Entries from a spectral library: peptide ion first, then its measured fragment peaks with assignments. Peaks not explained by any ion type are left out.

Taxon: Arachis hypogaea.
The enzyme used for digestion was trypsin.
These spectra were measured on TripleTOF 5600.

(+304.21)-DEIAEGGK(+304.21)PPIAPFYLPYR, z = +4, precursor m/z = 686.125
1408.780[100] b8+
1380.787[18] a8+
1333.736[23] y11+
1026.536[19] y8+
976.487[17] b7+
955.497[73] y7+
858.507[17] b11++
858.445[40] y6+
711.388[39] y5+
662.368[38] b3+
549.277[54] b2+
548.321[16] y4+
435.229[44] y3+
420.236[55] b1+
305.213[54] tag ion
175.119[30] y1+
136.075[48] immonium Y
Estimated probability: 99%